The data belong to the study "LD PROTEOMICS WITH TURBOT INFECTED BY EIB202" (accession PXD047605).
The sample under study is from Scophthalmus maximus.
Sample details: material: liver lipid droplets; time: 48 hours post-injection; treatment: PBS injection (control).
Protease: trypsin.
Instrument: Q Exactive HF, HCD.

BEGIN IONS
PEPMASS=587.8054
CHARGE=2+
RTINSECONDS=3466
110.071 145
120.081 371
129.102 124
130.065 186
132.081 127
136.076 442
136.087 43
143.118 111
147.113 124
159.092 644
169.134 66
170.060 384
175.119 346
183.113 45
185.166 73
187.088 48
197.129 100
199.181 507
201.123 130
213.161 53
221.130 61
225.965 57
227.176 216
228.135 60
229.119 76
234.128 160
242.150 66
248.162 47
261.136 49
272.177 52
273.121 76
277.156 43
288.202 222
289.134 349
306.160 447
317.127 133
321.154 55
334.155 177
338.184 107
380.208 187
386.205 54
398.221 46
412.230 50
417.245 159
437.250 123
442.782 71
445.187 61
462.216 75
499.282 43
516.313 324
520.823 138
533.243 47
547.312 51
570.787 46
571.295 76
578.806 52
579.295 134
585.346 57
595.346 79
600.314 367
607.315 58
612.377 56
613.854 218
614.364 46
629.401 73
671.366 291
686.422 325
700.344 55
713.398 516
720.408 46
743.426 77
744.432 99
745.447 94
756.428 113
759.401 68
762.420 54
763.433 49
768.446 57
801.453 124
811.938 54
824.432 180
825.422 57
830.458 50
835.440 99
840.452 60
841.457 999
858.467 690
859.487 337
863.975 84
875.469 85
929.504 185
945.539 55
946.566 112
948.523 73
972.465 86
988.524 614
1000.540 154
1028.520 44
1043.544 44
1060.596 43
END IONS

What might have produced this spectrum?
WFQLYVYR (almost certain)

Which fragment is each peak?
{"imm F": 120.081, "imm Y": 136.076, "imm W": 159.092, "y1": 175.119, "a2": 306.160, "y2-NH3": 321.154, "b2": 334.155, "y2": 338.184, "y3": 437.250, "b3-NH3": 445.187, "b3": 462.216, "prec-H2O++": 578.806, "prec-NH3++": 579.295, "y4": 600.314, "y5": 713.398, "y6-NH3": 824.432, "y6": 841.457, "y7": 988.524}

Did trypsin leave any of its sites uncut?
Count: 0.

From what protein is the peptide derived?
(S)-2-hydroxy-acid oxidase (F2P81_021551, A0A6A4S865), residues 216 to 223 (shared; other genes: 2).

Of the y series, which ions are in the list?
y1, y2, y3, y4, y5, y6 and y7.